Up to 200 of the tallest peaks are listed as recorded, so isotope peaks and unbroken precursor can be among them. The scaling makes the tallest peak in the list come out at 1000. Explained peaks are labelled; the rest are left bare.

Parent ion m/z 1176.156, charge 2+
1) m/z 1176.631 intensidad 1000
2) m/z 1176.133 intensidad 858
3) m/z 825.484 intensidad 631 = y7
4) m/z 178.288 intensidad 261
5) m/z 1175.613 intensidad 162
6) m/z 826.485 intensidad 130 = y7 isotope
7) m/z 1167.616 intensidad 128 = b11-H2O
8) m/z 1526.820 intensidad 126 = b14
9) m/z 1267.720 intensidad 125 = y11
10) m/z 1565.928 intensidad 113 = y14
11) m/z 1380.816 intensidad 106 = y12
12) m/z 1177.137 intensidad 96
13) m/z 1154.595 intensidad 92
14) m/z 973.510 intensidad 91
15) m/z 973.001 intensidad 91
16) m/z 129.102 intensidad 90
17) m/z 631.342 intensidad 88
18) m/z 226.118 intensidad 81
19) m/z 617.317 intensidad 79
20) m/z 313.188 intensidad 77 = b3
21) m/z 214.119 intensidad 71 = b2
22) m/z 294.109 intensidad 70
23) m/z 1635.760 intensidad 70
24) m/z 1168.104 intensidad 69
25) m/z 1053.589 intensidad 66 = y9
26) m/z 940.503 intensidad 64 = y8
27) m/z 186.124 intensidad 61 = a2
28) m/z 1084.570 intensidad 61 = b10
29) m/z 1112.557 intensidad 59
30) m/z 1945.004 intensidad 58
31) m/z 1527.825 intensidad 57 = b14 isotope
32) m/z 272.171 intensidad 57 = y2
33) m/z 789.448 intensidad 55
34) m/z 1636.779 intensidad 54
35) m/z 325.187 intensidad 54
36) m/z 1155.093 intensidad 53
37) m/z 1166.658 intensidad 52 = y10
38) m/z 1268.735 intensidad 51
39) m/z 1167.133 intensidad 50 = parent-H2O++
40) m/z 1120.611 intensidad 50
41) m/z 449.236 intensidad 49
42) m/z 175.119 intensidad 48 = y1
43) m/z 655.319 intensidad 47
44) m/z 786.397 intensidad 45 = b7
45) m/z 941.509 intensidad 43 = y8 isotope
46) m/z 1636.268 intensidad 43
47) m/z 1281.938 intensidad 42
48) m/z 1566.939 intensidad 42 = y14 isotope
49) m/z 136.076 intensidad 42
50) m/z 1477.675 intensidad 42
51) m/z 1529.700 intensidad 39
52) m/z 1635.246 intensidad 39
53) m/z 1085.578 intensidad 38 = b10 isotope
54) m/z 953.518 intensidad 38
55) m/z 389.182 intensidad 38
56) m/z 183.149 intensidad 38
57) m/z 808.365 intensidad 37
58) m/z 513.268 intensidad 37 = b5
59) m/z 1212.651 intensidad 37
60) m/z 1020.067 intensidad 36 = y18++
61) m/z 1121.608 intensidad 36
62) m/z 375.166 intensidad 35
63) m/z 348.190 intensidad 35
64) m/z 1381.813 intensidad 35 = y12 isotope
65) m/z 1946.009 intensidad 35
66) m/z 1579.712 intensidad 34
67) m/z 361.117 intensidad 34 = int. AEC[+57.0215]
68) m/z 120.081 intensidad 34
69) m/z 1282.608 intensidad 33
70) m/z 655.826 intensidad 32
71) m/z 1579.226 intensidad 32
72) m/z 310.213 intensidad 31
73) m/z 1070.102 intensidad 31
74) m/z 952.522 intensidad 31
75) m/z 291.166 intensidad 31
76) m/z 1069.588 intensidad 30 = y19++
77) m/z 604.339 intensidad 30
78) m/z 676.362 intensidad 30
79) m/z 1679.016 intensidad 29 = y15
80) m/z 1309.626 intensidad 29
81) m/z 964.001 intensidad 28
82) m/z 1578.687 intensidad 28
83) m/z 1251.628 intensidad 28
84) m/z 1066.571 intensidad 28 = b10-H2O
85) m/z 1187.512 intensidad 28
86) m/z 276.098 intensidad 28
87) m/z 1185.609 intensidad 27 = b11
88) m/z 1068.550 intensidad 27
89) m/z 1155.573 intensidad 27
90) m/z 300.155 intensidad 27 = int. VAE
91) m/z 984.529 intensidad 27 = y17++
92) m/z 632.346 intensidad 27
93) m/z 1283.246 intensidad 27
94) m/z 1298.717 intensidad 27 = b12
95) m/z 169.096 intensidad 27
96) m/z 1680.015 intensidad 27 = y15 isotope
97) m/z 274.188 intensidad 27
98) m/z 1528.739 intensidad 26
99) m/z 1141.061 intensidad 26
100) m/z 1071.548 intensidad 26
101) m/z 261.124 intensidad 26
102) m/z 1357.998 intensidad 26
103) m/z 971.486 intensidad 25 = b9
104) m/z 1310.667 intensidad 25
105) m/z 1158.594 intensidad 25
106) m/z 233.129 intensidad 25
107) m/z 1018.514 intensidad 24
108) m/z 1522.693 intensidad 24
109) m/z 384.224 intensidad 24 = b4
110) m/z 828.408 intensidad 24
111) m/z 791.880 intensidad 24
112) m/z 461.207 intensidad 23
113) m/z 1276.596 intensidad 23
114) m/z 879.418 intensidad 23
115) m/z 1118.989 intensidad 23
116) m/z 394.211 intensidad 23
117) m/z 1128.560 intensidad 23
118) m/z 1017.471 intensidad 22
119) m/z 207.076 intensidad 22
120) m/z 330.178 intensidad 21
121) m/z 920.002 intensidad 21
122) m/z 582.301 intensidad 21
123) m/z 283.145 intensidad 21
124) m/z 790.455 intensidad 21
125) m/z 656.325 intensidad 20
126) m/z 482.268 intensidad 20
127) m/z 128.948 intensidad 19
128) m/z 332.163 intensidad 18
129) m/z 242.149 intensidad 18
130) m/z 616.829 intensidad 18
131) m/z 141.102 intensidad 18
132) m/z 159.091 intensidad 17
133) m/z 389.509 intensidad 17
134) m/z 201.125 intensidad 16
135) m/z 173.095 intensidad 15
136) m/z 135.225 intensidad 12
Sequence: NVVAEC[+57.0215]LGKLTLIDPETLLPR
Estimated probability: 99%
Modified residues: carbamidomethylation on C6
Calculated mass: 2350.2930 Da
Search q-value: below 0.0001
From protein: Cullin-associated NEDD8-dissociated protein 1 (Cand1, Q6ZQ38)
Order not fixed by the main ion series: N1-V2, G8-K9, P15-L19

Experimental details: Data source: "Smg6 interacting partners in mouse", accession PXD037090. Taxon: Mus musculus. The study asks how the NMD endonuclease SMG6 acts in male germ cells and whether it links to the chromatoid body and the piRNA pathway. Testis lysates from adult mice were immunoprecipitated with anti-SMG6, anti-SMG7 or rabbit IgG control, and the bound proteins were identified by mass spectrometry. Peptides were produced with trypsin as the protease. The instrument was LTQ Orbitrap Elite, and the fragmentation method was HCD.